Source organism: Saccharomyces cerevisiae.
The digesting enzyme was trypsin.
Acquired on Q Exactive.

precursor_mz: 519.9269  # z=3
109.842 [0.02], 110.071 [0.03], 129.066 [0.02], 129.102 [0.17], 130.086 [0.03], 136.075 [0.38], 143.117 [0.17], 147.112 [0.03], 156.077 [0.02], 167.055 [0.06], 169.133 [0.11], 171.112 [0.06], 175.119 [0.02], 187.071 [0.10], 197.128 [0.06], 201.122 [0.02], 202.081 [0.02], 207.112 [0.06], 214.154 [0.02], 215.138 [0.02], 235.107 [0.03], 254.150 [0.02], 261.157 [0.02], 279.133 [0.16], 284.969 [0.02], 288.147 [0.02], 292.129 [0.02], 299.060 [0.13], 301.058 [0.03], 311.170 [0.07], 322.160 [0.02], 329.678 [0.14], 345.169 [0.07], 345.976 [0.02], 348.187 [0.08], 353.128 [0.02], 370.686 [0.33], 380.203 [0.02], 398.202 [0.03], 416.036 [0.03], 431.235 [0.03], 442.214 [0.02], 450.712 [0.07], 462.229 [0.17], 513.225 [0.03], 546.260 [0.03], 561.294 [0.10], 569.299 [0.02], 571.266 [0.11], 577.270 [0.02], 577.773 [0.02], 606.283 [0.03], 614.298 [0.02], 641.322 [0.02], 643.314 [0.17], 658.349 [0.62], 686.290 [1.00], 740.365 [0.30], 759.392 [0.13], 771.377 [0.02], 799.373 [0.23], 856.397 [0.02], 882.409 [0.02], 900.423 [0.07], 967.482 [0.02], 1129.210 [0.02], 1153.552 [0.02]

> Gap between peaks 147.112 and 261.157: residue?
Subtraction gives 114.045, which matches the residue mass of asparagine (N) (114.043).

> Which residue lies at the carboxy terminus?
Lysine [K].

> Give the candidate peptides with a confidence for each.
#1 RMGPEDITPVNSNK: near certain, 99%

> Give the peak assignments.
y1-H2O = 129.102; y1-NH3 = 130.086; y1 = 147.112; int PV-CO = 169.133; int PV = 197.128; int NS = 202.081; int IT = 215.138; y2 = 261.157; b2 = 288.147; int PVN = 311.170; y6^2 = 329.678; b3 = 345.169; y3 = 348.187; y7^2 = 380.203; int PVNS = 398.202; b4 = 442.214; b8^2 = 450.712; y4 = 462.229; y5 = 561.294; b5 = 571.266; y6-NH3 = 641.322; y6 = 658.349; b6 = 686.290; y7 = 759.392; a7 = 771.377; b7 = 799.373; b8-H2O = 882.409; b8 = 900.423

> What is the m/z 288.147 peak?
Ion: b2. m/z: 288.147. Corresponds to the first 2 residues (RM), charge 1+.